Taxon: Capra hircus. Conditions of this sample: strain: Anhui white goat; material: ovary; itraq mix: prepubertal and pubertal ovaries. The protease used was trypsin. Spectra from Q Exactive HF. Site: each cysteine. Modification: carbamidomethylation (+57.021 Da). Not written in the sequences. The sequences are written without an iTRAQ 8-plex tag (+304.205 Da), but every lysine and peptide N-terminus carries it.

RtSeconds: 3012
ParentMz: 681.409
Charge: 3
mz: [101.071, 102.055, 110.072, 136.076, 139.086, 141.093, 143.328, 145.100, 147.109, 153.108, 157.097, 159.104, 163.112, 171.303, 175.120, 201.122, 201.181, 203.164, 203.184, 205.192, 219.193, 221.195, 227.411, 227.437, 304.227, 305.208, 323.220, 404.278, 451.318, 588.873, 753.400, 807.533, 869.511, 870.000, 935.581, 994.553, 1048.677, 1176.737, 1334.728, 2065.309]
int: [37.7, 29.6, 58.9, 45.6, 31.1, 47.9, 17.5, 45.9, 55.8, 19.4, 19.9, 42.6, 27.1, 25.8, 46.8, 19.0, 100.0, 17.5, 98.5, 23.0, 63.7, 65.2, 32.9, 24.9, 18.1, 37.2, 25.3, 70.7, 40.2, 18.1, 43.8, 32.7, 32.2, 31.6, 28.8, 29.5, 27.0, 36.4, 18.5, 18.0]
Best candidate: VFSDIGAIQSLKR
Conf.: 0.99
Alternatives: n/a
Mods: only the fixed ones; Chemical formula: C78[13C]14H156N24[15N]2O25; Intensity explained: 25%; Bond coverage: 7 of 12; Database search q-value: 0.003; Protein: NAD(+) hydrolase SARM1 (SARM1, A0A452DP93)
Fragment assignments:
m/z 175.120: y1
m/z 807.533: y4
m/z 935.581: y5
m/z 1048.677: y6
m/z 1176.737: y8
m/z 588.873: y8²⁺
m/z 404.278: b1
m/z 753.400: b4
m/z 994.553: b7
m/z 101.071: Q immonium